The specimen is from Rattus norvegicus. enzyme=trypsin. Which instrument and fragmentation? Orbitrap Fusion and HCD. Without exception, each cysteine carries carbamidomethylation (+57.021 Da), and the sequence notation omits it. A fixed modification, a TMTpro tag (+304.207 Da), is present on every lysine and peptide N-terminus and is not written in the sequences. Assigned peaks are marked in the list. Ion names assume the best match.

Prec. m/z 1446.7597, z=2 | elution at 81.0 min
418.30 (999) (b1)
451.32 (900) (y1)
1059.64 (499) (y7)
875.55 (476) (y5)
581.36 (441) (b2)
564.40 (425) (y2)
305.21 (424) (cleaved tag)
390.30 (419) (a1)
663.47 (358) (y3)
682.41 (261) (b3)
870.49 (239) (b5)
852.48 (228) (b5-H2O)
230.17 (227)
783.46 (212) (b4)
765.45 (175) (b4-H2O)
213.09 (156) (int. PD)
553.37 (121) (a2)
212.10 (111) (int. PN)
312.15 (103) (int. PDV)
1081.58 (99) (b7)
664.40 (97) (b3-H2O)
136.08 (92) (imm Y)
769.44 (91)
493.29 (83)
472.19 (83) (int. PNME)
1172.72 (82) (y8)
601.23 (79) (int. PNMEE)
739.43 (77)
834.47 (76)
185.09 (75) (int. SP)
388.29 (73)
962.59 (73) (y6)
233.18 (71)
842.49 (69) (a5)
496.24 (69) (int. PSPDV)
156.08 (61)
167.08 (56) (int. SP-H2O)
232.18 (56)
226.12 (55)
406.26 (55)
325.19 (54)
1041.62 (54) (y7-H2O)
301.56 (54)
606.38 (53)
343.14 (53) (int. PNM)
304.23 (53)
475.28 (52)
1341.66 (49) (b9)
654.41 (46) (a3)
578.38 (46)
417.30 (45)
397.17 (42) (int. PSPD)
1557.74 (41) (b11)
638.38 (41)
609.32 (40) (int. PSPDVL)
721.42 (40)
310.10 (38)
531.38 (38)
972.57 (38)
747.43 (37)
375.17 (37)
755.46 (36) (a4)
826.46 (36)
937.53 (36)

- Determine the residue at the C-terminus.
  Lysine, symbol K.

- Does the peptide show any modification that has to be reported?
  None to report.

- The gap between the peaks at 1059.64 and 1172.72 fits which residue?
  A residue mass of 113.08, that of leucine or isoleucine (L/I), matches the observed gap of 113.08.

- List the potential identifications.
  LYTTSPNMEESYLPSPDVLK
Probability: 99%

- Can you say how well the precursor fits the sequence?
  The expected m/z is 1446.7635, making the error -2.6 ppm.

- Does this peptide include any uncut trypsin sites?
  The peptide contains none.

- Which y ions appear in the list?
  y1, y2, y3, y5, y6, y7 and y8.